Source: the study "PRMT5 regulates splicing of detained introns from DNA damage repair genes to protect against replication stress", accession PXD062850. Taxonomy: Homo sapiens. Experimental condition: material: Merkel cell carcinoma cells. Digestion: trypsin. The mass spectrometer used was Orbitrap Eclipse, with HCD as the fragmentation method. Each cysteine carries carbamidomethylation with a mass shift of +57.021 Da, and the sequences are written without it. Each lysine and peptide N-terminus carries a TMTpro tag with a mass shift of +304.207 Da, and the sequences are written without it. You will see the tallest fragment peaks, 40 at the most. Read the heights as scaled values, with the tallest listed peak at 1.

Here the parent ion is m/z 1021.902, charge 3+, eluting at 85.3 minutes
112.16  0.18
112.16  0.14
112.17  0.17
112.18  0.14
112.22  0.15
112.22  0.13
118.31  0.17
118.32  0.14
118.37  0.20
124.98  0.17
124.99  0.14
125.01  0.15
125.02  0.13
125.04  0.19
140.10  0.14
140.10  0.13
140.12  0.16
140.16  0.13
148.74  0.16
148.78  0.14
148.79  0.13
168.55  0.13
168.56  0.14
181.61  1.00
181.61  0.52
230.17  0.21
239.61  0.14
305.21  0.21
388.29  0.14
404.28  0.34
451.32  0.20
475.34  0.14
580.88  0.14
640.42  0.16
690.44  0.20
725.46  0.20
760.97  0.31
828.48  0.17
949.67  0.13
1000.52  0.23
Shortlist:
  VLKPNFAAAWEEVGDTFEK, 90%
Modifications: only the fixed ones | Molecular formula: C124[13C]21H222N26[15N]6O39 | Share of listed intensity explained: 26% | Source protein: Coatomer subunit gamma-2 (COPG2, Q9UBF2) | Location: 764-782 | Precursor neutral mass: 3062.684 Da
Annotation:
mz,ion
305.21,cleaved tag
404.28,b1
451.32,y1
475.34,b3++
580.88,b5++
725.46,b8++
760.97,b9++
828.48,y4
949.67,b3
1000.52,y6